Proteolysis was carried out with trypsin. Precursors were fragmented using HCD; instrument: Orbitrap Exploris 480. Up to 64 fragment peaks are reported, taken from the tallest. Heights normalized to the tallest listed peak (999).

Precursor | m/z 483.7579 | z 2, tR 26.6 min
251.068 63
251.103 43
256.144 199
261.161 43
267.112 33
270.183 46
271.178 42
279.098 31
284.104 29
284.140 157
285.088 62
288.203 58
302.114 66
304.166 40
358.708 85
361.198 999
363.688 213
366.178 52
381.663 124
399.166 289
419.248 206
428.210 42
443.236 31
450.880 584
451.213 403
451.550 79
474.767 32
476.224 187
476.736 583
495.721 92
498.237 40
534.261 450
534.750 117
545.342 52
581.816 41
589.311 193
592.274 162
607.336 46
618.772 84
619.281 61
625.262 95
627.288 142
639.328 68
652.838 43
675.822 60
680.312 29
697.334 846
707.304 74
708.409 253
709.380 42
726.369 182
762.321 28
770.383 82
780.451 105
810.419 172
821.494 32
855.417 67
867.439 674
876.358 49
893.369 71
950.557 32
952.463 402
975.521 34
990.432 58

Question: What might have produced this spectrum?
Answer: VGIYDMLR
Match probability: 99%
Alternatives: none close

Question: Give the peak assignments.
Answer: 270.18 b3, 271.18 y2-NH3, 288.20 y2, 419.25 y3, 680.31 y5-NH3, 697.33 y5, 810.42 y6, 867.44 y7
Probable co-eluting peptide: VPWDPEHIDWR, charge 3, m/z 483.90; its peaks: 361.20 y2, 476.22 y3, 498.24 b4, 589.31 y4, 726.37 y5, 855.42 y6, 952.46 y7